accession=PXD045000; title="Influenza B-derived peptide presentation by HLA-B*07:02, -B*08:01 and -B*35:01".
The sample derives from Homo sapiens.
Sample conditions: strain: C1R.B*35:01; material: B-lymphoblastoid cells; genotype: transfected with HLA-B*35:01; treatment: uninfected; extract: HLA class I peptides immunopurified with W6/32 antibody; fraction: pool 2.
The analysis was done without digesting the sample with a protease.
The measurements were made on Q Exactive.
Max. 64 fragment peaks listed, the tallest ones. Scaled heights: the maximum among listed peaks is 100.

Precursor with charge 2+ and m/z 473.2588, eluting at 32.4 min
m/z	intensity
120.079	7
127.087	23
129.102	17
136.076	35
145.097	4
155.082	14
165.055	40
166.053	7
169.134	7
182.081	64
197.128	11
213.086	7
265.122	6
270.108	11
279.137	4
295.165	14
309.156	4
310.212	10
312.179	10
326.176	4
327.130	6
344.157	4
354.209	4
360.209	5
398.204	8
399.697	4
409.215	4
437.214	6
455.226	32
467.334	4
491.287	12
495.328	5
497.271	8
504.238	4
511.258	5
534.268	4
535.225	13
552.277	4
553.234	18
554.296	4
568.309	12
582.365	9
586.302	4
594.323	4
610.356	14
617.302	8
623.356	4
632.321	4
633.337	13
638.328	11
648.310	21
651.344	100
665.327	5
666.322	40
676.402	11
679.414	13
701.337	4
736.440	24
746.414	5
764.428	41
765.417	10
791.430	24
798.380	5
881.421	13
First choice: GPDGKPVIY (prob. 0.99)
Modified residues: none; Elemental formula: C44H68N10O13; Error: +6.7 ppm; Cleavages seen: 7 of 8; Protein: 1-phosphatidylinositol 4,5-bisphosphate phosphodiesterase gamma-2 (PLCG2, P16885); Species: Homo sapiens; Measured neutral mass: 944.503 Da; Residues the ladder does not order: G1-P2
Assigned peaks: a2 127.087; imm. Y 136.076; b2 155.082; PV-CO internal 169.134; y1 182.081; PV internal 197.128; PD internal 213.086; b3 270.108; y2 295.165; PVI internal 310.212; b7++ 326.176; b4 327.130; PDGK internal 398.204; b5-H2O 437.214; b5 455.226; y4 491.287; b6-H2O 534.268; b6 552.277; PDGKPV internal 594.323; b7-H2O 633.337; b7 651.344; y6 676.402; a8 736.440; b8-H2O 746.414; b8 764.428; y7 791.430